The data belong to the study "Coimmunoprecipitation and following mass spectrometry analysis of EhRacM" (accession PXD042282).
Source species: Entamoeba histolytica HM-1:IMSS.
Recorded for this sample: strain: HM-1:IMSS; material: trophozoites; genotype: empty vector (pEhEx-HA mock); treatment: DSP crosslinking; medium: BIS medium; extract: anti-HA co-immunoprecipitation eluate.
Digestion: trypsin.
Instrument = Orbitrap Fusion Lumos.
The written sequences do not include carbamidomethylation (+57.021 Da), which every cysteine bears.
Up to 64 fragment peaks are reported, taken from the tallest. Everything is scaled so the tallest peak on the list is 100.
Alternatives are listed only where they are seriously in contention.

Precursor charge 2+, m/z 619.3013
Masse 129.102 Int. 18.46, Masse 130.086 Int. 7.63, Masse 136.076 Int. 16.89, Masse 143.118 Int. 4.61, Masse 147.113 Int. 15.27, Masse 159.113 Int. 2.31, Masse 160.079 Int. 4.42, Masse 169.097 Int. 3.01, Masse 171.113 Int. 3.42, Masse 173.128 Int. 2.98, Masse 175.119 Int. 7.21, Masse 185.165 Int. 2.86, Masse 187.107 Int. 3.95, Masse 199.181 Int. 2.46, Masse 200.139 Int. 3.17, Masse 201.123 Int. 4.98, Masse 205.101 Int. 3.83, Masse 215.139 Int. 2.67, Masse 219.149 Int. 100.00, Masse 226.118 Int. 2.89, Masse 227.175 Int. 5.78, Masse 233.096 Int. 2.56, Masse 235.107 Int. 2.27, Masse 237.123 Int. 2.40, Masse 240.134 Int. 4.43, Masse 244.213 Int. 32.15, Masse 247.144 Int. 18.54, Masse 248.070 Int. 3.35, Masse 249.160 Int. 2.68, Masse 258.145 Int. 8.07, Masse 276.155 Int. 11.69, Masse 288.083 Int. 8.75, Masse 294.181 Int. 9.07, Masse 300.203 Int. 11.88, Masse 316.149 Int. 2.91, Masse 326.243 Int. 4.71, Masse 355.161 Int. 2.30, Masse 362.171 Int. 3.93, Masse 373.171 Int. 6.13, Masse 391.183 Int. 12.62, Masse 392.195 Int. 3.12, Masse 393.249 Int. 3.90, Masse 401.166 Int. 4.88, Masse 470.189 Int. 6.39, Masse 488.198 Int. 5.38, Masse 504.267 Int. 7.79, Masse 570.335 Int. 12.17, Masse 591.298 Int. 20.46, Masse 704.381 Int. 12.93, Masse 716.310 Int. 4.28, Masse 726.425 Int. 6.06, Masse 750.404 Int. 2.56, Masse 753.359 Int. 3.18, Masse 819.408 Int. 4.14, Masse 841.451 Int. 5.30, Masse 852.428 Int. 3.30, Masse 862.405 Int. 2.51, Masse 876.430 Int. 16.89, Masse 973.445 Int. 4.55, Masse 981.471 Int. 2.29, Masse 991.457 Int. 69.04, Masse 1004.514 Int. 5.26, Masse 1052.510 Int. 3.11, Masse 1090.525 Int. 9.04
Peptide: FVDGDISLDEK
Match confidence: confident, 99%
Modifications: none | Formula: C54H84N12O21 | Monoisotopic mass: 1236.5874 Da | Error: +0.5 ppm | Intensity explained: 63% | Backbone bonds with an ion: 10 of 10 | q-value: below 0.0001 | Protein match: SPRY domain-containing protein (EHI_025470, C4M334) | Location: 157-167
What each peak is:
Masse 129.102 Int. 18.46 (y1-H2O), Masse 130.086 Int. 7.63 (y1-NH3), Masse 136.076 Int. 16.89 (n/a), Masse 143.118 Int. 4.61 (n/a), Masse 147.113 Int. 15.27 (y1), Masse 159.113 Int. 2.31 (n/a), Masse 160.079 Int. 4.42 (n/a), Masse 169.097 Int. 3.01 (n/a), Masse 171.113 Int. 3.42 (n/a), Masse 173.128 Int. 2.98 (internal IS-CO), Masse 175.119 Int. 7.21 (n/a), Masse 185.165 Int. 2.86 (n/a), Masse 187.107 Int. 3.95 (n/a), Masse 199.181 Int. 2.46 (n/a), Masse 200.139 Int. 3.17 (n/a), Masse 201.123 Int. 4.98 (internal IS), Masse 205.101 Int. 3.83 (n/a), Masse 215.139 Int. 2.67 (n/a), Masse 219.149 Int. 100.00 (a2), Masse 226.118 Int. 2.89 (n/a), Masse 227.175 Int. 5.78 (n/a), Masse 233.096 Int. 2.56 (n/a), Masse 235.107 Int. 2.27 (n/a), Masse 237.123 Int. 2.40 (n/a), Masse 240.134 Int. 4.43 (n/a), Masse 244.213 Int. 32.15 (n/a), Masse 247.144 Int. 18.54 (b2), Masse 248.070 Int. 3.35 (n/a), Masse 249.160 Int. 2.68 (n/a), Masse 258.145 Int. 8.07 (y2-H2O), Masse 276.155 Int. 11.69 (y2), Masse 288.083 Int. 8.75 (internal DGD), Masse 294.181 Int. 9.07 (n/a), Masse 300.203 Int. 11.88 (n/a), Masse 316.149 Int. 2.91 (internal DIS), Masse 326.243 Int. 4.71 (n/a), Masse 355.161 Int. 2.30 (n/a), Masse 362.171 Int. 3.93 (b3), Masse 373.171 Int. 6.13 (y3-H2O), Masse 391.183 Int. 12.62 (y3), Masse 392.195 Int. 3.12 (n/a), Masse 393.249 Int. 3.90 (n/a), Masse 401.166 Int. 4.88 (internal DGDI), Masse 470.189 Int. 6.39 (n/a), Masse 488.198 Int. 5.38 (n/a), Masse 504.267 Int. 7.79 (y4), Masse 570.335 Int. 12.17 (n/a), Masse 591.298 Int. 20.46 (y5), Masse 704.381 Int. 12.93 (y6), Masse 716.310 Int. 4.28 (n/a), Masse 726.425 Int. 6.06 (n/a), Masse 750.404 Int. 2.56 (n/a), Masse 753.359 Int. 3.18 (n/a), Masse 819.408 Int. 4.14 (y7), Masse 841.451 Int. 5.30 (n/a), Masse 852.428 Int. 3.30 (n/a), Masse 862.405 Int. 2.51 (n/a), Masse 876.430 Int. 16.89 (y8), Masse 973.445 Int. 4.55 (y9-H2O), Masse 981.471 Int. 2.29 (n/a), Masse 991.457 Int. 69.04 (y9), Masse 1004.514 Int. 5.26 (n/a), Masse 1052.510 Int. 3.11 (n/a), Masse 1090.525 Int. 9.04 (y10)